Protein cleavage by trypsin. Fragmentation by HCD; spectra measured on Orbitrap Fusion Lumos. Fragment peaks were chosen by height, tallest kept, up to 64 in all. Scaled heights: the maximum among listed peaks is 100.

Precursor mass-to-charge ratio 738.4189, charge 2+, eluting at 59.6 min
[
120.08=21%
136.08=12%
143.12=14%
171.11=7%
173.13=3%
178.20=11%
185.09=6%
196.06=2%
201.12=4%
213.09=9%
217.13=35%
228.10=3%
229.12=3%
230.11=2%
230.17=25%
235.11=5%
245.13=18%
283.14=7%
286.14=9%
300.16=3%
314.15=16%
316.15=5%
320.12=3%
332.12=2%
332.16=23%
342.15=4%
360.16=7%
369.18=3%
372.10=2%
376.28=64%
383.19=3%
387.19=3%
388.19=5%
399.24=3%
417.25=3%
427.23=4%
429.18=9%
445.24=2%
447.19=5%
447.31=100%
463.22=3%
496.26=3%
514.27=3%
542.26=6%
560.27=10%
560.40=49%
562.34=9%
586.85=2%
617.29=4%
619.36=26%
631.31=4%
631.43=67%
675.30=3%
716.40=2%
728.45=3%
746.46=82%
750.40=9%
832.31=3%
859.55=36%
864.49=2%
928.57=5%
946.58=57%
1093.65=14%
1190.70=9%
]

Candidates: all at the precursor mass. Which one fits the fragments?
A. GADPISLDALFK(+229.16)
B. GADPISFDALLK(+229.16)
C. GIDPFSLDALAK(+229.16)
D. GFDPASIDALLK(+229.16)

The answer is C. Counting the matched b and y ions gives 1 for A, 1 for B, 13 for C and 2 for D.

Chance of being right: 99%
Interpreted peaks: 447.31 -> y2; 746.46 -> y5; 631.43 -> y4; 376.28 -> y1; 946.58 -> y7; 560.40 -> y3; 859.55 -> y6; 217.13 -> int PF-CO; 230.17 -> whole tag; 332.16 -> int PFS; 120.08 -> imm F; 245.13 -> int PF; 314.15 -> int PFS-H2O; 143.12 -> a2; 1093.65 -> y8; 560.27 -> int PFSLD; 1190.70 -> y9; 286.14 -> b3; 213.09 -> int DP; 360.16 -> int DPF; 171.11 -> b2; 185.09 -> int DP-CO; 316.15 -> int SLD; 447.19 -> int DPFS; 235.11 -> int FS; 928.57 -> y7-H2O; 201.12 -> int SL; 617.29 -> b6; 631.31 -> int PFSLDA; 383.19 -> b4; 173.13 -> int SL-CO; 229.12 -> int ID; 300.16 -> int LDA; 387.19 -> int SLDA; 728.45 -> y5-H2O; 463.22 -> int FSLD; 445.24 -> int PFSL; 586.85 -> y9-H2O^2+